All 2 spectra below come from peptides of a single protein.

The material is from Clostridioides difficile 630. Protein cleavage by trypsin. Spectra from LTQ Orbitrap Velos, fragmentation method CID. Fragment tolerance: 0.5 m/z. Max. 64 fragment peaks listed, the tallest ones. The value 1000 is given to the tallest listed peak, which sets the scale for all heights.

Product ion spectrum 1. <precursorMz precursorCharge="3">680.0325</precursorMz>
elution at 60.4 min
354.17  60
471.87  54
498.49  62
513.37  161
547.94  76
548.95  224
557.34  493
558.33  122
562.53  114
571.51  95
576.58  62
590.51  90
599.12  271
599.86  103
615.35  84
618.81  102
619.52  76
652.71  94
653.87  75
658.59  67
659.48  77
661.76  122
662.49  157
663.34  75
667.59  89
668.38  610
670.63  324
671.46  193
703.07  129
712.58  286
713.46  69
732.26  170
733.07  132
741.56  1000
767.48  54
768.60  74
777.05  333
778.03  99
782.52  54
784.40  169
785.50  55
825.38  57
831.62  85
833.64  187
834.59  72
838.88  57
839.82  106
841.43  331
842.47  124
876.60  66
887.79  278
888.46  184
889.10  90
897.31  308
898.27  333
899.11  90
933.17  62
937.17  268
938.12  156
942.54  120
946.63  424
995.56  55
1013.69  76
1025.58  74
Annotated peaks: 471.87 y9 2+ | 513.37 b9 2+ | 548.95 b10 2+ | 557.34 y5 | 558.33 y5 isotope | 571.51 y11 2+ | 590.51 b11-H2O 2+ | 618.81 b12-H2O 2+ | 741.56 b14 2+ | 767.48 y7-NH3 | 784.40 y7 | 785.50 y7 isotope | 841.43 y8 | 842.47 y8 isotope | 897.31 b17 2+ or b8 | 942.54 y9 | 946.63 b18 2+ | 995.56 y10-H2O | 1025.58 b9
Proposed peptide: ILFHTDAVQATGNIPVDVK
Chance of being right: 90%
Lower-ranked matches: none found

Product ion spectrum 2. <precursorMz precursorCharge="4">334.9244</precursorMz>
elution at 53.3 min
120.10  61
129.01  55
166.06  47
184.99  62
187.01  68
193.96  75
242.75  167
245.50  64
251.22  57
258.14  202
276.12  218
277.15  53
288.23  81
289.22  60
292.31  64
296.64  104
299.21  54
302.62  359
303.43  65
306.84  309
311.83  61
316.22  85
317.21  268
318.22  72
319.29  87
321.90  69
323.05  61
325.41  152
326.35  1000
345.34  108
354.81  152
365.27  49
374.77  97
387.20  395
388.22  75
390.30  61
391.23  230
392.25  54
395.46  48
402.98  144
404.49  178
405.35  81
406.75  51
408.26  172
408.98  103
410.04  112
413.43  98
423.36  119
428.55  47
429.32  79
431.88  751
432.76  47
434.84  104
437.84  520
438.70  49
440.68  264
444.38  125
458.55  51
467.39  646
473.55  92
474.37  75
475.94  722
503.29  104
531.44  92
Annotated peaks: 120.10 immonium F | 251.22 b2 | 276.12 y2 | 354.81 b10 3+ or y7-H2O 2+ | 365.27 b3 | 374.77 b6 2+ | 413.43 y8 2+ | 431.88 b8 2+ | 467.39 b9 2+ | 531.44 b10 2+
Proposed peptide: LHNFVHGGAQEK
Chance of being right: 99%
Lower-ranked matches: none found

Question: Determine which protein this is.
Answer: Cysteine desulfurase IscS (iscS2, Q18BE4).

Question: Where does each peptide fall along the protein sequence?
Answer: ILFHTDAVQATGNIPVDVK (174-192), LHNFVHGGAQEK (223-234).

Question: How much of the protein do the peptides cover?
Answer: 31 of 397 residues (8%).